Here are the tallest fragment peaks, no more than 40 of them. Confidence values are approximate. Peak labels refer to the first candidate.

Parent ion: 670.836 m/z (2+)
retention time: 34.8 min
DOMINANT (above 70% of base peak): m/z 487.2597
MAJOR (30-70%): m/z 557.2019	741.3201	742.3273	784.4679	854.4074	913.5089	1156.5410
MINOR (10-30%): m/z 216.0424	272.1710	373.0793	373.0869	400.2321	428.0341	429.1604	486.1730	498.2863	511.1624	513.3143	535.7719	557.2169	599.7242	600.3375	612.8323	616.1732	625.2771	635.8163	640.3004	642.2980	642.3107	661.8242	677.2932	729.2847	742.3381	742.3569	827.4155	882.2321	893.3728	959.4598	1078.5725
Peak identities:
272.17	y2+
400.23	y3+
487.26	y4+
600.34	y5+
784.47	y7+
913.51	y8+
1156.54	y9+
557.20	b4+
741.32	b6+
854.41	b7+
661.82	precursor-H2O++
373.08	internal Y(+79.97)E
216.04	Imm-Y(ph)
First choice: AIY(+79.97)ELAISQPR
Confidence in the match: 0.99
Bonds covered: 7 of 10; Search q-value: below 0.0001; Protein: Crooked neck-like protein 1 (CRNKL1, Q9BZJ0); Protein positions: 661-671; Species: Homo sapiens; Residues whose order the peaks leave open: A1-I2, L5-A6, P10-R11

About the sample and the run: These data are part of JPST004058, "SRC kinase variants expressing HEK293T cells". The analysed material came from Homo sapiens. Experimental condition: strain: HEK293T; material: cell lysate; extract: TiO2 phosphopeptide enrichment. Digestion: trypsin.